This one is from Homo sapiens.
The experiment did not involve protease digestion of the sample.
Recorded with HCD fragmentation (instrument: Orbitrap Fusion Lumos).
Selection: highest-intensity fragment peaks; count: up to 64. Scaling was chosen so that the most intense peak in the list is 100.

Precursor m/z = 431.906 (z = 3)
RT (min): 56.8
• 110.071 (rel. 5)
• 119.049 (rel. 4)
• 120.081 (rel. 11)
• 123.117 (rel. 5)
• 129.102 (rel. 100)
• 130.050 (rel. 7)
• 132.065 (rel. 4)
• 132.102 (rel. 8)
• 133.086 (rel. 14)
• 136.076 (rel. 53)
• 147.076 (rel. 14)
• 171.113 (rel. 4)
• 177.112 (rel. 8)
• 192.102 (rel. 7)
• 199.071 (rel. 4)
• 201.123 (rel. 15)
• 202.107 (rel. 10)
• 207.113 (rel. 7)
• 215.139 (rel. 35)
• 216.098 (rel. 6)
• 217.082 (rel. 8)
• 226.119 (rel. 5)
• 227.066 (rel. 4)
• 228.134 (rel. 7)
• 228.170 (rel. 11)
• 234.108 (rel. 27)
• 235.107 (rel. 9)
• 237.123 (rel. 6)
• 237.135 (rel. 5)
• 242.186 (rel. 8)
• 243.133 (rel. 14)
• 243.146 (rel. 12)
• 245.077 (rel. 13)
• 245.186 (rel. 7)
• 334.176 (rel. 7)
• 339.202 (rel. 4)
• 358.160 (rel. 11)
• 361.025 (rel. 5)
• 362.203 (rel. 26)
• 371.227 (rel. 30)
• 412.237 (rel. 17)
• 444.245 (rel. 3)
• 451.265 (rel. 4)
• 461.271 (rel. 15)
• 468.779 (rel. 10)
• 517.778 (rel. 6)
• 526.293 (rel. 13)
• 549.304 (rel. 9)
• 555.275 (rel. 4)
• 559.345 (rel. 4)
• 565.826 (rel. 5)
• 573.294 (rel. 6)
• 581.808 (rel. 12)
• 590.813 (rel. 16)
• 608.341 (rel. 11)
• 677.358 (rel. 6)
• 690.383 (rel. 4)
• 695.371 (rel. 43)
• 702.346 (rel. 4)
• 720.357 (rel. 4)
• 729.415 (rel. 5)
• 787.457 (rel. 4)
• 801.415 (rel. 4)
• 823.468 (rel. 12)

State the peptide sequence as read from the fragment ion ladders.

The precursor ion at m/z 431.906 carries charge 3+, so its neutral mass is 1292.696 Da.

y fragments, read from the C-terminus, starting with one water and one proton (19.018):
y1 147.076: +128.058 = Q
y2 234.108: +87.032 = S
y3 362.203: +128.095 = K
y4 461.271: +99.068 = V
y5 608.341: +147.070 = F
y6 695.371: +87.030 = S
y7 823.468: +128.097 = K
Intact peptide (MH+) less the final y ion: 470.24 = a gap, left open

Take a proton (1.007) as the start and read the b series from the N-terminus:
b2 243.133: +242.126 = a gap, perhaps E + L/I, or K + N
b3 358.160: +115.027 = D

Across the two ladders, b 358.160 to the complement of y 823.468: 113.08 = L/I

These steps get as far as [242.126]DLKSFVKSQ, leaving the gaps open. Read L as L or I.

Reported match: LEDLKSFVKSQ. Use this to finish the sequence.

LE weighs 242.127, for the gap of 242.126.
Its calculated mass is 1292.698 Da, and the precursor gives 1292.696.

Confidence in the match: 99%
Marked peaks: [(120.08, "immonium F"), (130.05, "y1-NH3"), (147.08, "y1"), (207.11, "SF-CO internal"), (215.14, "a2"), (216.10, "y2-H2O"), (217.08, "y2-NH3"), (227.07, "ED-H2O internal"), (228.17, "VK internal"), (234.11, "y2"), (235.11, "SF internal"), (242.19, "LK internal"), (243.13, "b2"), (245.08, "ED internal"), (334.18, "SFV internal"), (358.16, "b3"), (362.20, "y3"), (412.24, "y7^2"), (444.25, "y4-NH3"), (461.27, "y4"), (468.78, "y8^2"), (517.78, "y9-NH3^2"), (526.29, "y9^2"), (581.81, "y10-H2O^2"), (590.81, "y10^2"), (608.34, "y5"), (677.36, "y6-H2O"), (695.37, "y6"), (823.47, "y7")]